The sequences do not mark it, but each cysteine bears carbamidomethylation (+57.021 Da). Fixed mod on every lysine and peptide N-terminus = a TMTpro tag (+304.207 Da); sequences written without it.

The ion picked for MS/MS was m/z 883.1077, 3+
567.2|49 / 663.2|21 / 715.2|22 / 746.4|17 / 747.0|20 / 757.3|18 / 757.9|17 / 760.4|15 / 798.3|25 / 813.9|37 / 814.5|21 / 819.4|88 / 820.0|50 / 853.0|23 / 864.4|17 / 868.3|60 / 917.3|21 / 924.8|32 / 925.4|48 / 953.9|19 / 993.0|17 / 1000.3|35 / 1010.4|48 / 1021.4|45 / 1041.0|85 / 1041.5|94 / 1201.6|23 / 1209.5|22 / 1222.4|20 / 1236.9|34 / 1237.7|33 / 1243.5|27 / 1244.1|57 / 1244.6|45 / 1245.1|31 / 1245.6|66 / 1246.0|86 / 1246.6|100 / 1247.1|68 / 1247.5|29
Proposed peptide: FDCAPDKAITQEQCEAR (prob. 0.99)
Modified residues: only the fixed ones
Elemental formula: C99[13C]14H181N27[15N]4O37S2
Calculated mass: 2646.3027 Da
Bonds covered: 9 of 16
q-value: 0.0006
Measured neutral mass: 2646.301 Da
What each peak is: 663.2 -> y5 | 1021.4 -> y8 | 819.4 -> y11^2 | 925.4 -> y13^2 | 1041.0 -> y15^2 | 567.2 -> b2 | 798.3 -> b4 | 1010.4 -> b6 | 757.3 -> b8^2 | 813.9 -> b9^2 | 864.4 -> b10^2 | 993.0 -> b12^2 | 1201.6 -> b15^2 | 1236.9 -> b16^2

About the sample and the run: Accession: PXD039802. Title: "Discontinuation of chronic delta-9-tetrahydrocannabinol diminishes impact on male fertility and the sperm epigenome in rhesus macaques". The sample was taken from Macaca mulatta. Digested with trypsin. The mass spectrometer used for acquisition was Orbitrap Fusion. Expect fragment mass errors of up to 0.5 m/z.